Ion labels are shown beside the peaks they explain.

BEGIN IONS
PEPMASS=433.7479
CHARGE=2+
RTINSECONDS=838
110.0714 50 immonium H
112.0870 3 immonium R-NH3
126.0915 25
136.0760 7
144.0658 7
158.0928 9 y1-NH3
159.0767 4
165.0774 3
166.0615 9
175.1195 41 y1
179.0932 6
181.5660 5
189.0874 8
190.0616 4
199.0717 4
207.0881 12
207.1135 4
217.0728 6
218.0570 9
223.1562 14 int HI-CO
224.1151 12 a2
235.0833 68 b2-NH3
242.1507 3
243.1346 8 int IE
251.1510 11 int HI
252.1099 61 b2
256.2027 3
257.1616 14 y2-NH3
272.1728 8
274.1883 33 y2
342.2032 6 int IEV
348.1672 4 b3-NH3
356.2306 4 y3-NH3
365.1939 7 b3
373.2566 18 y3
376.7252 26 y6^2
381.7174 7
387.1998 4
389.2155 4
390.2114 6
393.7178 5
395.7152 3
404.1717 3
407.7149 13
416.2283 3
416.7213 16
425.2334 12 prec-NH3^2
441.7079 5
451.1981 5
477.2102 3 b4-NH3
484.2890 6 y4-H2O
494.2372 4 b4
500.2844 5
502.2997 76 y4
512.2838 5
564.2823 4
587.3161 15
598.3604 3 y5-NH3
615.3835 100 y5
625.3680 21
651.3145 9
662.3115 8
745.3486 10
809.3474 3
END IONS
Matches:
  NHIEVVR [99%]
Elemental formula: C37H63N13O11; Calculated monoisotopic mass: 865.4770 Da; Precursor error: +4.9 ppm; Matched intensity: 68%; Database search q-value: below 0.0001; Source protein: rRNA biogenesis protein RRP5 (RRP5, Q05022); Protein positions: 1616-1622; Residues the ladder does not order: none

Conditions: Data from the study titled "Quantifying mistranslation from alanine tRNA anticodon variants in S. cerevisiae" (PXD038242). Species: Saccharomyces cerevisiae. Cleavage enzyme: trypsin. Measured on Orbitrap Eclipse (HCD).